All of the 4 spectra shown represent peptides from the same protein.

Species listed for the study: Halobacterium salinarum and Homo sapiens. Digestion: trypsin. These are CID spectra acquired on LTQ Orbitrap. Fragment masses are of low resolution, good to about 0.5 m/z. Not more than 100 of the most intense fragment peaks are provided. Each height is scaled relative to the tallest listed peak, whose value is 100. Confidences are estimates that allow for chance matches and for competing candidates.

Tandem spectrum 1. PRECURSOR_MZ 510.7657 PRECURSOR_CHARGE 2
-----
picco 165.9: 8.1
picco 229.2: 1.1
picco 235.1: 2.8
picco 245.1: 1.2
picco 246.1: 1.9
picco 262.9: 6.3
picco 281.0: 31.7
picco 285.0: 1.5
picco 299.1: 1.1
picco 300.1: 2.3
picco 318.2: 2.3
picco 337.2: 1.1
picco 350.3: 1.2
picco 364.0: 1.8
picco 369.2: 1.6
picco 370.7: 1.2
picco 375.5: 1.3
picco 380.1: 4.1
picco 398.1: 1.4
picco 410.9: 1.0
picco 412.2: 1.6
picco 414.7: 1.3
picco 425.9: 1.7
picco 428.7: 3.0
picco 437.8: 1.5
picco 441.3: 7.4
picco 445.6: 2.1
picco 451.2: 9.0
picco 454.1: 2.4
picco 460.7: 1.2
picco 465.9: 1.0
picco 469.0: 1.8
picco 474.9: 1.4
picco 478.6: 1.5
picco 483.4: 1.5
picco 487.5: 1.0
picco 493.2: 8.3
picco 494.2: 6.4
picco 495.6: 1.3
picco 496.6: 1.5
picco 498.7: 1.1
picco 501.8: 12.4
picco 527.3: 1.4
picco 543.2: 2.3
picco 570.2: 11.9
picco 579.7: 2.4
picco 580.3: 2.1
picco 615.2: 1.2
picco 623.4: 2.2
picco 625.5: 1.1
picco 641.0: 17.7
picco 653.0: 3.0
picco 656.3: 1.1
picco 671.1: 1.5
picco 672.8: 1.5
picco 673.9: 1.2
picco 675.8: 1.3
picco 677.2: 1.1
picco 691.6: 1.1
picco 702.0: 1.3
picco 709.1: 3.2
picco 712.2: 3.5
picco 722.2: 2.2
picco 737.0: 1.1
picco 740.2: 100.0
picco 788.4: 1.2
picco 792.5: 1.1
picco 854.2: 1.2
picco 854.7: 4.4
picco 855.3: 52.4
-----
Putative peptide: VLVEEAVDF
Posterior probability: 0.99
Close rivals: none close
Assignments: 740.2 b7, 855.3 b8, 281.0 y2, 641.0 b6, 501.8 precursor-H2O²⁺, 570.2 b5, 451.2 y4, 165.9 y1, 441.3 b4, 262.9 y2-H2O, 380.1 y3, 712.2 a7, 709.1 y6, 722.2 b7-H2O

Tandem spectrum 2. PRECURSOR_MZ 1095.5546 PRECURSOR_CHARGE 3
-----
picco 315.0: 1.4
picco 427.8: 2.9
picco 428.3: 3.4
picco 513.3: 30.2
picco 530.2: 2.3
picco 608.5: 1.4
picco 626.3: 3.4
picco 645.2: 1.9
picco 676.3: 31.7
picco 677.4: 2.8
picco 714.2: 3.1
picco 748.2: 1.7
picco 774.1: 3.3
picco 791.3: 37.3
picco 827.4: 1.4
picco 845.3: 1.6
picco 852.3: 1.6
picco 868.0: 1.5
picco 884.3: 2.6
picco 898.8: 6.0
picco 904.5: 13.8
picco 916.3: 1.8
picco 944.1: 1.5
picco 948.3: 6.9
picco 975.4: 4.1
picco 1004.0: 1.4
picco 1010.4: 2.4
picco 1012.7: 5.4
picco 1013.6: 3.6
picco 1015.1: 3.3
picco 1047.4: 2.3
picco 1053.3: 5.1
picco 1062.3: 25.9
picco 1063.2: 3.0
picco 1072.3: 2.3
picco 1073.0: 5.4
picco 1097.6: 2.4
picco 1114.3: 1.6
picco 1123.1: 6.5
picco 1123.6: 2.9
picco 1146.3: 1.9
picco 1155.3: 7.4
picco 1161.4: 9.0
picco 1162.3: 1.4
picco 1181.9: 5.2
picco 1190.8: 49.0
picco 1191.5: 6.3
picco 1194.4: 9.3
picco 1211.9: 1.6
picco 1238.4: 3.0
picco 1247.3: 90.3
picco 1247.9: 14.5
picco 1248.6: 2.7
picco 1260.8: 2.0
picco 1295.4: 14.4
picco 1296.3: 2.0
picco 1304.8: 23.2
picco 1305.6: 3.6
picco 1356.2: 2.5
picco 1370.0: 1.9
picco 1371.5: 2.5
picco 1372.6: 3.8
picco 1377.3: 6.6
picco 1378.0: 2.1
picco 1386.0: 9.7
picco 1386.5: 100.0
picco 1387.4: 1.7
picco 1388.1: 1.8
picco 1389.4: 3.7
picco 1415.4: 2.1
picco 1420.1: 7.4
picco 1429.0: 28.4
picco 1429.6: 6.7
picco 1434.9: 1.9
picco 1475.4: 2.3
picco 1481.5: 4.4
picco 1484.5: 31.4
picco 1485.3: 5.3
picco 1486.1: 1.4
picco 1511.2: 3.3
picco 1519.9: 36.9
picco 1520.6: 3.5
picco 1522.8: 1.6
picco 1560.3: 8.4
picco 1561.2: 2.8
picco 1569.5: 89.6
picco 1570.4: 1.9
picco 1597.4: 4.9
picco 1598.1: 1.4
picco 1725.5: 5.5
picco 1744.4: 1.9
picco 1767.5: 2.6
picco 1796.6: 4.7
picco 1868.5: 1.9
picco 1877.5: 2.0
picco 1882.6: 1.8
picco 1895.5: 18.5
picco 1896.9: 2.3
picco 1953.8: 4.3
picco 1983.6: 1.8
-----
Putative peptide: ADAGIPTPESALATSVDEAVEVADALDYPVAVK
Posterior probability: 0.99
Close rivals: none close
Assignments: 1386.5 b28²⁺, 1247.3 b26²⁺, 1569.5 b32²⁺, 1190.8 b25²⁺, 791.3 y7, 1519.9 b31²⁺, 676.3 y6, 1484.5 b30²⁺, 513.3 y5, 1429.0 y28²⁺, 1062.3 b22²⁺, 1304.8 b27²⁺, 1895.5 b20, 1295.4 b14, 904.5 y8, 1194.4 b13, 1161.4 y11, 1420.1 y28-H2O²⁺, 948.3 b20²⁺, 898.8 b19²⁺, 1725.5 b18, 1181.9 b25-H2O²⁺, 1053.3 b22-H2O²⁺, 1796.6 b19, 1481.5 b16, 975.4 y9, 1372.6 y13-NH3, 1389.4 y13, 626.3 b7, 1511.2 b31-H2O²⁺, 1238.4 b26-H2O²⁺, 1123.6 b12, 677.4 y6 M+1, 1010.4 b11, 1296.3 b14 M+1, 1162.3 y11 M+1

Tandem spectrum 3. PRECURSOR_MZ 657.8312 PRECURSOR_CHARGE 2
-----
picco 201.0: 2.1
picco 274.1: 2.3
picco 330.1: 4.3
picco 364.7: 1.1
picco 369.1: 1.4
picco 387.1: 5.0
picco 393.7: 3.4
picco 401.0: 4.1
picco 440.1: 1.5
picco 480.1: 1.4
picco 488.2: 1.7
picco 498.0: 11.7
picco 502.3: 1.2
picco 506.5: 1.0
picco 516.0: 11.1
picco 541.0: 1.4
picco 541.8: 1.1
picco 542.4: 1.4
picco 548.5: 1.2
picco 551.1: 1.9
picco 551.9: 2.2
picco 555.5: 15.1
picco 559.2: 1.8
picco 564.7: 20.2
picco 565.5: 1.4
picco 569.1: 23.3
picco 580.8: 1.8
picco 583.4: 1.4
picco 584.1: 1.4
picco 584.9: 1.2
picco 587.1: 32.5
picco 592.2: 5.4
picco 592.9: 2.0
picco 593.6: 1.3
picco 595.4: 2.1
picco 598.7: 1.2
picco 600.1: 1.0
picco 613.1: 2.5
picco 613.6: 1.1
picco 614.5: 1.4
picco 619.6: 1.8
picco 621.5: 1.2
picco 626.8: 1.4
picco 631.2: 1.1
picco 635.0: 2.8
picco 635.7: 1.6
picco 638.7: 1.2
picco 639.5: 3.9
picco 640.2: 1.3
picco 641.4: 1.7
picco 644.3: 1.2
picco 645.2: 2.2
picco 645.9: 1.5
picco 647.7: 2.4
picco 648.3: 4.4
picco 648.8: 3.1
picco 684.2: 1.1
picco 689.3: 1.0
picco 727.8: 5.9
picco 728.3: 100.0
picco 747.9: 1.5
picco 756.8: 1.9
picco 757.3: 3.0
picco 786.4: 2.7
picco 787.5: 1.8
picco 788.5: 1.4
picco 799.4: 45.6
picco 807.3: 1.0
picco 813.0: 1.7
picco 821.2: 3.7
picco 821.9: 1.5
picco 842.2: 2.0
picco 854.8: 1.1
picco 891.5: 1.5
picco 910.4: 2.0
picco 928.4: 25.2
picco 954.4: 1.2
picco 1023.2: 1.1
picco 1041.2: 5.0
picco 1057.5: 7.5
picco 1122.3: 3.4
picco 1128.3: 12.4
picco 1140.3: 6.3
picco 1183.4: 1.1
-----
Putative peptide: SVAEEAPEDIVR
Posterior probability: 0.99
Close rivals: none close
Assignments: 728.3 y6, 799.4 y7, 587.1 b6, 928.4 y8, 569.1 b6-H2O, 564.7 y10²⁺, 1128.3 y10, 498.0 b5-H2O, 516.0 b5, 1057.5 y9, 1140.3 b11, 1041.2 b10, 1122.3 b11-H2O, 648.8 precursor-H2O²⁺, 274.1 y2

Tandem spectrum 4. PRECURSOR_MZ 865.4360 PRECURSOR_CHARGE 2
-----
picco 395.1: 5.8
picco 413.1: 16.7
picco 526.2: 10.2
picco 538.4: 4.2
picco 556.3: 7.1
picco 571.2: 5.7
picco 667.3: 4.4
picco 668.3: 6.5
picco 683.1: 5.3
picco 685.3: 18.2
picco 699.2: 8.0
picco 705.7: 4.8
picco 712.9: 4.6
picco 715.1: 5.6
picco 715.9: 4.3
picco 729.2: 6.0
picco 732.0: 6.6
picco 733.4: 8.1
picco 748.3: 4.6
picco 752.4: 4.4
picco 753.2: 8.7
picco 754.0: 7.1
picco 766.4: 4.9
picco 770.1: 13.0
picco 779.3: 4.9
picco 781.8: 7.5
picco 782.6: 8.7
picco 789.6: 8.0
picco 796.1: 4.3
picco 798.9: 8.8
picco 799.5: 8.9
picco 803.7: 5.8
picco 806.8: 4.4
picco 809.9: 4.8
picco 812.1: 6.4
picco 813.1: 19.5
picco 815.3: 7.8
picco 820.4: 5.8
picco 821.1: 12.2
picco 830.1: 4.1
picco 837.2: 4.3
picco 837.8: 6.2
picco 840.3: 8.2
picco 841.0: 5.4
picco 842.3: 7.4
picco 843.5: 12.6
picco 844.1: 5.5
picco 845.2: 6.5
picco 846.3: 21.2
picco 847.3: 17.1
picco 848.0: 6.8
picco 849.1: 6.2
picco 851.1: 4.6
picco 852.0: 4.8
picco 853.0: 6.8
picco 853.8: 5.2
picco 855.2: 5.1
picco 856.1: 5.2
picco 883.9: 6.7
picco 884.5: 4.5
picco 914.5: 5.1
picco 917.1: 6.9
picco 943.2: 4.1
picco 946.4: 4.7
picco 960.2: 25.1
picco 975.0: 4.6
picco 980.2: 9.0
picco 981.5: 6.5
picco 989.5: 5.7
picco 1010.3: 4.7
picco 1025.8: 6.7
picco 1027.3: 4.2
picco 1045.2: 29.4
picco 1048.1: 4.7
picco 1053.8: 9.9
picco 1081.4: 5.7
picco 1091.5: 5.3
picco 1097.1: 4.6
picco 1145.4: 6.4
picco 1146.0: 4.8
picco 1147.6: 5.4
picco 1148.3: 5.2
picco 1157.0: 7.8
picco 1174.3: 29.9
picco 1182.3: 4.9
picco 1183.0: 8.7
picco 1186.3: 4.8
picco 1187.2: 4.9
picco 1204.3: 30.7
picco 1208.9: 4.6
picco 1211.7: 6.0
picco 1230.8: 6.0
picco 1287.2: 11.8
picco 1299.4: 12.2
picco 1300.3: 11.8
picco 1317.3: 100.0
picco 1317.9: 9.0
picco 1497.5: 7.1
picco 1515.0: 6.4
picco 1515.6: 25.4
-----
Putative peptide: GINSALEQFDEIPTPV
Posterior probability: 0.99
Close rivals: none close
Assignments: 1317.3 b12, 1204.3 b11, 1174.3 y10, 1045.2 y9, 1515.6 b14, 960.2 b9, 813.1 b8, 685.3 b7, 413.1 y4, 770.1 y7, 1299.4 b12-H2O, 1287.2 y11, 526.2 y5, 1497.5 b14-H2O, 917.1 y8, 395.1 y4-H2O, 1187.2 b11-NH3, 1186.3 b11-H2O, 796.1 b8-NH3, 1027.3 y9-H2O, 943.2 b9-NH3

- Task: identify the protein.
  Succinate--CoA ligase [ADP-forming] subunit beta (sucC, Q9HPP1, Halobacterium salinarum).

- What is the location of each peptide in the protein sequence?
  ADAGIPTPESALATSVDEAVEVADALDYPVAVK (13-45), VLVEEAVDF (88-96), SVAEEAPEDIVR (127-138), GINSALEQFDEIPTPV (323-338).

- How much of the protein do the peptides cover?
  The coverage comes to 70 of 382 residues, or 18%.